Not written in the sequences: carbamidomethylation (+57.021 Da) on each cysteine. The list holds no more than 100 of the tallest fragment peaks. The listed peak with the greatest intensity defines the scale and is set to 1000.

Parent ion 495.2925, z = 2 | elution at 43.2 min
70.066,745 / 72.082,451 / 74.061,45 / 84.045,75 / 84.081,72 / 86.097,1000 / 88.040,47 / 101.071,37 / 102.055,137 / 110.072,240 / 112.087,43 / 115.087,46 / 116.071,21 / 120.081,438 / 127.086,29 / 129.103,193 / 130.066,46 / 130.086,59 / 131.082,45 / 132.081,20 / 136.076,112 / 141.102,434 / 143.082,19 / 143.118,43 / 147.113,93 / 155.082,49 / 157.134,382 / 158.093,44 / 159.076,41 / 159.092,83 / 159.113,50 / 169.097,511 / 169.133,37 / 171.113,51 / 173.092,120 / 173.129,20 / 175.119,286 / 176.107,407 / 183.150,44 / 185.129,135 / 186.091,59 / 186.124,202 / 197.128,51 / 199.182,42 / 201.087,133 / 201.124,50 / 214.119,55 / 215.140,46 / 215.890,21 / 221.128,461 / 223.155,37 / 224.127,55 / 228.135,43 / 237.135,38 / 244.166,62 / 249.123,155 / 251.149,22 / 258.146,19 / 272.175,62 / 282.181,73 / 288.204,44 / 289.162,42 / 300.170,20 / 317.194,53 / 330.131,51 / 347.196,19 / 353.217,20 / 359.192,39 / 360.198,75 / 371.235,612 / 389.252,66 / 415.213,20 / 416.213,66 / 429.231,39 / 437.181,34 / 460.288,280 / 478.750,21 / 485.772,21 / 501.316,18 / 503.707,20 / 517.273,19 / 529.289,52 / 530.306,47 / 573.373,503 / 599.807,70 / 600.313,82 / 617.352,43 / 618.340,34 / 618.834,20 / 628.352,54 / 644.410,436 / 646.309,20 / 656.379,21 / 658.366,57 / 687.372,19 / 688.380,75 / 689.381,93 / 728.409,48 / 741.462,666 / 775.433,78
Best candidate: FTPALATLR, confident, 99%
Modified residues: none; Theoretical neutral mass: 988.5706 Da; From protein: 3-phosphoshikimate 1-carboxyvinyltransferase (aroA, Q0RD35); Location: 112-120; Organism: Frankia alni; Measured neutral mass: 988.570 Da; Order taken from the database: F1-T2
Peak identities: [(175.12, "y1"), (288.20, "y2"), (389.25, "y3"), (460.29, "y4"), (573.37, "y5"), (644.41, "y6"), (741.46, "y7"), (371.24, "y7 2+"), (249.12, "b2"), (158.09, "y1-NH3"), (221.13, "a2"), (141.10, "internal PA-CO"), (155.08, "internal AT-H2O"), (157.13, "internal AL-CO"), (169.10, "internal PA"), (173.09, "internal AT"), (185.13, "internal AL"), (197.13, "internal TL-H2O"), (215.14, "internal TL"), (282.18, "internal PAL"), (353.22, "internal PALA"), (70.07, "immonium P"), (74.06, "immonium T"), (86.10, "immonium L/I"), (112.09, "immonium R-NH3"), (120.08, "immonium F")]

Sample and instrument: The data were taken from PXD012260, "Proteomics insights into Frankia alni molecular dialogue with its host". The sample originates from Frankia alni ACN14a. Sample conditions: strain: ACN14a. Proteins were cut into peptides with trypsin. Measured on Q Exactive.